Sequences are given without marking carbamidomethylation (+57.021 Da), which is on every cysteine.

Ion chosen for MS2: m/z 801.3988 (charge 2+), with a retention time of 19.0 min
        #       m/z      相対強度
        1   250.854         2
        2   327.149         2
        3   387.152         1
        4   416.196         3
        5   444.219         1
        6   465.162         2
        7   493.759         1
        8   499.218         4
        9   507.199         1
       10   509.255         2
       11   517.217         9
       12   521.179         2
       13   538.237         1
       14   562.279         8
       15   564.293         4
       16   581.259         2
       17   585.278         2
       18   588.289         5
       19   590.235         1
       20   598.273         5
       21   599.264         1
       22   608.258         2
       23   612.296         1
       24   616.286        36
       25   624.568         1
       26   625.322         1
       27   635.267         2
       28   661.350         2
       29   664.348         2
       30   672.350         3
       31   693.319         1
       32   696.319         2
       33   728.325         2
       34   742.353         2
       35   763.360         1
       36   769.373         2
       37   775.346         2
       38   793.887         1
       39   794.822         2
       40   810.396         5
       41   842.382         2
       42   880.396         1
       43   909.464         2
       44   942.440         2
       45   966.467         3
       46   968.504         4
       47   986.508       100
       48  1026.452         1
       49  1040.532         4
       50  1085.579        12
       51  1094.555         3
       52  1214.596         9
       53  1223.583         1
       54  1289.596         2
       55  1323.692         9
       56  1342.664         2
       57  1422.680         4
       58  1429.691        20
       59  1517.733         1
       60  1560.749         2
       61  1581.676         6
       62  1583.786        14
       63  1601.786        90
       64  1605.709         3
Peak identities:
* 562.28 = y5
* 661.35 = y6
* 986.51 = y9
* 493.76 = y9^2
* 1085.58 = y10
* 1214.60 = y11
* 1342.66 = y12
* 1429.69 = y13
* 517.22 = b5
* 616.29 = b6
* 842.38 = b8
* 1040.53 = b10
* 968.50 = y9-H2O
* 742.35 = y14-NH3^2
* 499.22 = b5-H2O
* 598.27 = b6-H2O
* 599.26 = b6-NH3
* 696.32 = b7-NH3
* 1094.56 = b11-NH3
* 1223.58 = b12-NH3
* 1601.79 = precursor
Candidate sequences:
1. TASQEVPEVVAESQK	99%
Mods: none | Chemical formula: C67H112N18O27 | Theoretical neutral mass: 1600.7944 Da | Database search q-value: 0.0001 | From protein: AMP-activated protein kinase glycogen-binding domain-containing protein (PDIGIT_LOCUS15635, A0A9W4USU9) | Protein positions: 609-623 | Taxon: Periconia digitata

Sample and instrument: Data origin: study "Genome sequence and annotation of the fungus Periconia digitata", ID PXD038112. Sample source (organism): Periconia digitata. Recorded for this sample: strain: Y3 (CNCM I-4278); material: mycelium. Digestion was done with trypsin. Acquisition instrument: timsTOF Pro.